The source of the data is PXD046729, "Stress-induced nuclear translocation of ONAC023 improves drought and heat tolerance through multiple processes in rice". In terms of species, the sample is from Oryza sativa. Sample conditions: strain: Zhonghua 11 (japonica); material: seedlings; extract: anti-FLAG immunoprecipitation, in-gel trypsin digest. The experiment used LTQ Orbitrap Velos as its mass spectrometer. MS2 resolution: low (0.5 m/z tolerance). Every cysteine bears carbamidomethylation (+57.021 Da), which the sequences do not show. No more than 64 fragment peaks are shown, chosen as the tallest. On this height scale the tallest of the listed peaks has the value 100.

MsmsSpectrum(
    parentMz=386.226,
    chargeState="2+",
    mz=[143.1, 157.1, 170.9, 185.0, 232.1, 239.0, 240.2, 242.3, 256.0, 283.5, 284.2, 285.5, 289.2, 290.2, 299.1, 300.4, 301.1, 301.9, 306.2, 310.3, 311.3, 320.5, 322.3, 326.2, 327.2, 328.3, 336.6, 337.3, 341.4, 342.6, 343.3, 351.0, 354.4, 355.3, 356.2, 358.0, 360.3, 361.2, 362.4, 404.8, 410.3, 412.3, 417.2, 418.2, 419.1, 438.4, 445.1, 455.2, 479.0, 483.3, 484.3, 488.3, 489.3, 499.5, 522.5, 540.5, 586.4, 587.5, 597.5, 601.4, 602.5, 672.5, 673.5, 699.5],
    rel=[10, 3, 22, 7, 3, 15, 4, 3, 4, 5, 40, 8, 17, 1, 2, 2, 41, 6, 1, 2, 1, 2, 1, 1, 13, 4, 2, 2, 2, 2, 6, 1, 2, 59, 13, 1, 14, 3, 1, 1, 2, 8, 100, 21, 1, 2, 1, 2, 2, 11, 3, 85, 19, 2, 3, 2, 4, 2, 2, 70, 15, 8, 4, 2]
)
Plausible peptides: {"K[Acetyl]IAGQGR": 0.98}
Calculated monoisotopic mass: 770.4399 Da; Matched intensity: 75%
Interpreted peaks: a1+ (143.1), y1-H2O+ (157.1), y2+ (232.1), b2+ (284.2), y6++ (301.1), a3+ (327.2), y3-NH3+ (343.3), b3+ (355.3), b3+ isotope (356.2), y3+ (360.3), y3+ isotope (361.2), b4+ (412.3), y4+ (417.2), y4+ isotope (418.2), y5+ (488.3), y5+ isotope (489.3), y6+ (601.4), y6+ isotope (602.5)